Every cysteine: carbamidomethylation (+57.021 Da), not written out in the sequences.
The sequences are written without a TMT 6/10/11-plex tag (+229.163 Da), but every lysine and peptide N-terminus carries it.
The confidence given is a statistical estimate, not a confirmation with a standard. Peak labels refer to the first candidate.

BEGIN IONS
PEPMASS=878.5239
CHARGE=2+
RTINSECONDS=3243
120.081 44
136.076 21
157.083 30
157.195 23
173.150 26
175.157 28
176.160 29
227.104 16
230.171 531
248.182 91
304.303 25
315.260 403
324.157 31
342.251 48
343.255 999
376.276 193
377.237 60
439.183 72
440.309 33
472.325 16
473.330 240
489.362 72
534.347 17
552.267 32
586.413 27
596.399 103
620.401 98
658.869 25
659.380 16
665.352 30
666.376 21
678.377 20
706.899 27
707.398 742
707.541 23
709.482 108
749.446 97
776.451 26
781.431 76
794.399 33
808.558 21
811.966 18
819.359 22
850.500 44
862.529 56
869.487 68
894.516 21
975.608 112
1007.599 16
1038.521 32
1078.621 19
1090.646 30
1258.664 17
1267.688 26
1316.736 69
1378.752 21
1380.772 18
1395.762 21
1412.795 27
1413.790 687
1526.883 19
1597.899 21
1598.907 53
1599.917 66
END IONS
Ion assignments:
int. PE 227.104
whole tag 230.171
a1 315.260
int. PPE 324.157
b1 343.255
y1 376.276
int. PPED 439.183
b2 440.309
y2 489.362
int. PPEDL 552.267
y3 620.401
y9²⁺ 658.869
int. PPEDLI 665.352
y10²⁺ 707.398
y4 749.446
b5 781.431
y5 862.529
b6 894.516
y6 975.608
b7 1007.599
y7 1090.646
b9 1267.688
y9 1316.736
b10 1380.772
y10 1413.790
Proposed sequence: IPPEDLIEMLK
Probability: 0.99
Mods: only the fixed ones
Molecular formula: C75[13C]8H140N14[15N]2O22S
Theoretical neutral mass: 1755.0258 Da
Error: +4.2 ppm
Cleavages seen: 9 of 10
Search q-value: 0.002
Source protein: Secretogranin-2 (Scg2, P10362)
Residues: 362-372
Protein's organism: Rattus norvegicus
Peptide ends: one end was not made by the enzyme
Residues whose order the peaks leave open: P3-E4

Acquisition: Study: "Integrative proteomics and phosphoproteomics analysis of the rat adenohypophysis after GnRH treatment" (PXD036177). Origin (species): Rattus norvegicus. Sample details: material: adenohypophysis; multiplexed conditions: negative control and GnRH (gonadorelin) treated. Cleavage enzyme: trypsin. Acquisition details: instrument Q Exactive HF, fragmentation HCD.